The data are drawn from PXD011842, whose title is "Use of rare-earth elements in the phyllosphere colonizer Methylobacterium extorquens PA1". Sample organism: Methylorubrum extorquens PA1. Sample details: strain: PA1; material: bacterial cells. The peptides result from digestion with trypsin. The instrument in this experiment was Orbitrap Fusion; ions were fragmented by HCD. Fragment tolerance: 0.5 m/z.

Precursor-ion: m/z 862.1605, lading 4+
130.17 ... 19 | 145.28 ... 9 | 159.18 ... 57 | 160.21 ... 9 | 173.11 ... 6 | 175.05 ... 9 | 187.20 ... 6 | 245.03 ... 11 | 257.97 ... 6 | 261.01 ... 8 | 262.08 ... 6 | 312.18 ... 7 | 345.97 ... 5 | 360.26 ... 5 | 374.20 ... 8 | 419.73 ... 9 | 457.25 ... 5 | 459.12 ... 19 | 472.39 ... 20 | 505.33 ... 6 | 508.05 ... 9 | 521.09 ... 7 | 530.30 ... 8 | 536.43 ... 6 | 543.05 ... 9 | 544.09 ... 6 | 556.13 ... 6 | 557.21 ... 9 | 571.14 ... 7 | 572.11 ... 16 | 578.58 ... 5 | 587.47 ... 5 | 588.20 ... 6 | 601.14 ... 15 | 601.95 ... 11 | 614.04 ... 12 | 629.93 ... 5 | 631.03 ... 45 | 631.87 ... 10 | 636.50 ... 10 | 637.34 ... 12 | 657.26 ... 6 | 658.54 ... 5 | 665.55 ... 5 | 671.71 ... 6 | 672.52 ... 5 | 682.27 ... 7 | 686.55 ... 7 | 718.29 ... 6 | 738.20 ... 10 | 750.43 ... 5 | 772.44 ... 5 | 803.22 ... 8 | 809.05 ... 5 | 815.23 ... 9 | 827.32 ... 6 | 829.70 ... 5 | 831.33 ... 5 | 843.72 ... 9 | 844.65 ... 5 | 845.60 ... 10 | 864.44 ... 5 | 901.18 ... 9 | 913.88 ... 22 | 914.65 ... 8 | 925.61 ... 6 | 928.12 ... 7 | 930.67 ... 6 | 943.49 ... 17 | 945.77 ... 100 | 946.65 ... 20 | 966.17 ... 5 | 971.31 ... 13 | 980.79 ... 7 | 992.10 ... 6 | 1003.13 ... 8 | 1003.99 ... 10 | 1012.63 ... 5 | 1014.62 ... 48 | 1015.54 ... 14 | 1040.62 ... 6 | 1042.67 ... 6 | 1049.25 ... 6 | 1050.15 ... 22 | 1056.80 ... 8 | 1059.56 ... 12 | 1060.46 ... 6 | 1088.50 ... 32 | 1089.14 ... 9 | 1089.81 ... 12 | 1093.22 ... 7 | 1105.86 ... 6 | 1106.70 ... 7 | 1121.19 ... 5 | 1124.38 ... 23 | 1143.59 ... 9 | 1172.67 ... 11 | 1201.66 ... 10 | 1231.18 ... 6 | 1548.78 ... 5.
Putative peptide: TALDRGDVDAWAGLDPMM[+15.9949]AAAEIESGDVLFHR, probability 0.75; else TALDRGDVDAWAGLDPM[+15.9949]MAAAEIESGDVLFHR, probability 0.25
The fragments leave the site open.
Annotated peaks, assuming the first: y17++ = 945.77; immonium W = 159.18; b10 = 1014.62; y17+++ = 631.03; y20++ = 1088.50; b9++ = 472.39; y3 = 459.12; b9 = 943.49; b11++ = 601.14; b10 13C = 1015.54; y9 = 1059.56; y10 = 1172.67; b12++ = 636.50; y7 = 843.72; b5 = 557.21; b10++ = 508.05; a2 = 145.28; y1 = 175.05; y9++ = 530.30; y18++ = 1003.13; y2 = 312.18; y9 13C = 1060.46; b2 = 173.11; y8 = 930.67; y7 13C = 844.65